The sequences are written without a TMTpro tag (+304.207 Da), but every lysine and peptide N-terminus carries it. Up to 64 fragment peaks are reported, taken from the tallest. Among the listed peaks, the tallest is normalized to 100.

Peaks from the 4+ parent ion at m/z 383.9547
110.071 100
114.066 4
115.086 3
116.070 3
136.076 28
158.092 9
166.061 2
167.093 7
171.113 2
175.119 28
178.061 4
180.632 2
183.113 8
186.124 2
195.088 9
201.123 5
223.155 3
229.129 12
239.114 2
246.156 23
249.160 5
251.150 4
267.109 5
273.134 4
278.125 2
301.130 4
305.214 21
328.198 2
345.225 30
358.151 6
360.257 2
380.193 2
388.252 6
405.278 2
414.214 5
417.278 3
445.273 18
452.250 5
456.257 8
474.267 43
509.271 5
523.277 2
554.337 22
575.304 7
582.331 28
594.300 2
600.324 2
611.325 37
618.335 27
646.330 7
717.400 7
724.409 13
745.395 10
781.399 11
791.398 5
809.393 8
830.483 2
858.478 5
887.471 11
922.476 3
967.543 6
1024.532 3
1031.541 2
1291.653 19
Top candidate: M[Oxidation]GHYLHEVAR (99%)
Molecular formula: C61[13C]7H106N18[15N]2O18S
Precursor mass error: +0.4 ppm
Protein: Albumin (Alb, P07724)
Measured neutral mass: 1531.790 Da
Peptide ends: one end was not made by the enzyme
Order not fixed by the main ion series: none
Matched peaks:
110.071 100 Imm-H
114.066 4 none
115.086 3 none
116.070 3 none
136.076 28 Imm-Y
158.092 9 y(1)-NH3+
166.061 2 none
167.093 7 int GH-CO
171.113 2 int VA
175.119 28 y(1)+
178.061 4 none
180.632 2 none
183.113 8 none
186.124 2 none
195.088 9 int GH
201.123 5 none
223.155 3 int LH-CO
229.129 12 y(2)-NH3+
239.114 2 int HE-CO
246.156 23 y(2)+
249.160 5 none
251.150 4 int LH
267.109 5 int HE
273.134 4 int HY-CO
278.125 2 none
301.130 4 int HY
305.214 21 tag ion
328.198 2 y(3)-NH3+
345.225 30 y(3)+
358.151 6 int GHY
360.257 2 none
380.193 2 int LHE
388.252 6 none
405.278 2 none
414.214 5 int HYL
417.278 3 none
445.273 18 b(2)-CH4SO+
452.250 5 b(1)+
456.257 8 y(4)-H2O+
474.267 43 y(4)+
509.271 5 b(2)+
523.277 2 none
554.337 22 none
575.304 7 none
582.331 28 b(3)-CH4SO+
594.300 2 y(5)-NH3+
600.324 2 none
611.325 37 y(5)+
618.335 27 a(3)+
646.330 7 b(3)+
717.400 7 none
724.409 13 y(6)+
745.395 10 b(4)-CH4SO+
781.399 11 a(4)+
791.398 5 none
809.393 8 b(4)+
830.483 2 none
858.478 5 b(5)-CH4SO+
887.471 11 y(7)+
922.476 3 b(5)+
967.543 6 none
1024.532 3 y(8)+
1031.541 2 none
1291.653 19 none

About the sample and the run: Sample organism: Mus musculus. The peptides come from proteins digested with trypsin. The spectra were recorded on Orbitrap Fusion Lumos.